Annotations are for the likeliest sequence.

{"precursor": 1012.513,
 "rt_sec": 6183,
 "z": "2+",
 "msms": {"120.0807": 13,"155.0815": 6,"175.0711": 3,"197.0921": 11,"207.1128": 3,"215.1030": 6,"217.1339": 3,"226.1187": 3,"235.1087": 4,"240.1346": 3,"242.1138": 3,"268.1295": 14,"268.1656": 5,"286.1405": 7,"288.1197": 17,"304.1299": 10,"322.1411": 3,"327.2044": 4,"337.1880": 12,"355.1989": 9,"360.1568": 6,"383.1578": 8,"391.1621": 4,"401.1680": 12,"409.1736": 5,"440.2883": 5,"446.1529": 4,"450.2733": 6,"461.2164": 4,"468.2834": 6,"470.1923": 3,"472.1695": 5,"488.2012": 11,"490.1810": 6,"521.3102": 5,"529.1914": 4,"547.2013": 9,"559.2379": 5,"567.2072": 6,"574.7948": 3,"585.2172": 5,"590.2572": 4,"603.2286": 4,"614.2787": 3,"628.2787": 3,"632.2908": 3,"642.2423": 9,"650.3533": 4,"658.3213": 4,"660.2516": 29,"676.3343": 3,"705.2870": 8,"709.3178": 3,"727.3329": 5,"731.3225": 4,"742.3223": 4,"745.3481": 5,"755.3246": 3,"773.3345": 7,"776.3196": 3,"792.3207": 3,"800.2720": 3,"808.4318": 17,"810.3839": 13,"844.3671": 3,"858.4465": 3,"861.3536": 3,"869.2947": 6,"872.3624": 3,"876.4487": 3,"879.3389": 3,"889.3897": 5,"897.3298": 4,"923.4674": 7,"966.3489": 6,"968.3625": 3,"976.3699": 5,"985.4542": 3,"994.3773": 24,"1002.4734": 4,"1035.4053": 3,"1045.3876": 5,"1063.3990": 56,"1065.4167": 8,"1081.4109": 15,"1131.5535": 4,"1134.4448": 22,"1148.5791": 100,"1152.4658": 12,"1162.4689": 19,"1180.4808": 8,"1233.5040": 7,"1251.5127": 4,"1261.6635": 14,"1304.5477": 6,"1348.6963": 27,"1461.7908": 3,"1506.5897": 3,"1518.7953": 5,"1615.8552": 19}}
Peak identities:
m/z 521.3102: y4
m/z 650.3533: y5
m/z 810.3839: y6
m/z 923.4674: y7
m/z 1148.5791: y9
m/z 574.7948: y9++
m/z 1261.6635: y10
m/z 1348.6963: y11
m/z 1461.7908: y12
m/z 1518.7953: y13
m/z 1615.8552: y14
m/z 808.4318: y14++
m/z 175.0711: b2
m/z 322.1411: b3
m/z 409.1736: b4
m/z 676.3343: b7
m/z 876.4487: b9
m/z 1131.5535: y9-NH3
m/z 304.1299: b3-H2O
m/z 391.1621: b4-H2O
m/z 658.3213: b7-H2O
m/z 745.3481: b8-H2O
m/z 858.4465: b9-H2O
m/z 242.1138: internal-SPG
m/z 268.1656: internal-PGL
m/z 355.1989: internal-SPGL
m/z 468.2834: internal-PGLSL
m/z 628.2787: internal-PQIC(cam)E
m/z 742.3223: internal-PQIC(cam)EN
m/z 120.0807: F immonium
Peptide candidates:
* SSFSPGLSLPQIC(cam)ENFLK - 0.99
Modified residues: carbamidomethylation on C13
Calculated mass: 2023.0085 Da
Share of listed intensity explained: 37%
Source protein: Peptidase S49 domain-containing protein (KIW84_010733, A0A9D4YPC1)
Location: 146-163
Organism: Pisum sativum
Measured neutral mass: 2023.011 Da

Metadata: This sample is of Lathyrus oleraceus origin. Pea chloroplasts were lysed, and membranes were separated on discontinuous then continuous sucrose gradients. Fractions were TCA-precipitated, gel-loaded and digested in-gel with trypsin. Peptides were run by nano-LC-MS/MS on a CSH C18 column with an Orbitrap Eclipse and searched with Mascot. Recorded for this sample: material: chloroplast membrane fraction; extract: sucrose gradient membrane fraction, in-gel tryptic digest. The protease used was trypsin. Source instrument: Orbitrap Eclipse.